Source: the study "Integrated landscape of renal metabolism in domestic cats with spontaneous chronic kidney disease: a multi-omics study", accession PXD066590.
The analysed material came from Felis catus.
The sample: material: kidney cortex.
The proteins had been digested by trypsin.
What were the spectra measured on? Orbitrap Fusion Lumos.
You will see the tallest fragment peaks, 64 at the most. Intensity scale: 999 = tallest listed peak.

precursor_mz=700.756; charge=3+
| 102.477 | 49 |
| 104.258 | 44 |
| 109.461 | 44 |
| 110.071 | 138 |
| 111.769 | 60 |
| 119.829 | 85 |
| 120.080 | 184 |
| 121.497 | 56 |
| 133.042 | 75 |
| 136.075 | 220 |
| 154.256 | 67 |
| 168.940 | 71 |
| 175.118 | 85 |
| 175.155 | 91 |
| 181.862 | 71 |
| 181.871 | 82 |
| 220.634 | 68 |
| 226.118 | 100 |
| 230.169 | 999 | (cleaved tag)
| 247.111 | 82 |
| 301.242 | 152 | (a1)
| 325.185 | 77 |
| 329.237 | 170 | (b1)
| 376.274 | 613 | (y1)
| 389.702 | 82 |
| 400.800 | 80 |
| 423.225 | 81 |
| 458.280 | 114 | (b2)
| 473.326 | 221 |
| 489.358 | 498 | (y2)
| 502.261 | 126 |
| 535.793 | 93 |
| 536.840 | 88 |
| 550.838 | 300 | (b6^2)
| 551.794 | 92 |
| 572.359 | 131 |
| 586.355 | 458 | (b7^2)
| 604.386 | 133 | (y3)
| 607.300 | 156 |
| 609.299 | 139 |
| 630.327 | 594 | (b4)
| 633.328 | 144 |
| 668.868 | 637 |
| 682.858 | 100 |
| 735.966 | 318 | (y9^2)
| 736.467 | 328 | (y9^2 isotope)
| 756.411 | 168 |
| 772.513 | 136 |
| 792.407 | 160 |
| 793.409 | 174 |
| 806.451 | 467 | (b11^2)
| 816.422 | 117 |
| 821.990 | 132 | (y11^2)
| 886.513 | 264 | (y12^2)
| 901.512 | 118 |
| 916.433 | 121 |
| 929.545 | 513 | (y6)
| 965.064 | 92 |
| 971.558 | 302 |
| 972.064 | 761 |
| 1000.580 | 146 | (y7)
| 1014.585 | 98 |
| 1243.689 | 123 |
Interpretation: (tmt)-VEGDLK(tmt)APEVDIK(tmt)
Assignment confidence: high
Modifications: a TMT 6/10/11-plex tag on the N-terminus, a TMT 6/10/11-plex tag on K6 and a TMT 6/10/11-plex tag on K13
Chemical formula: C86[13C]12H165N18[15N]3O28
Share of listed intensity explained: 50%
Bonds covered: 8 of 12
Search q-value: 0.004
Protein: AHNAK nucleoprotein (AHNAK, A0ABI8ARF9)
Residues: 2770-2782
Neutral mass: 2099.246 Da
Stretches of unproven order: G3-D4, L5-K6, P8-V10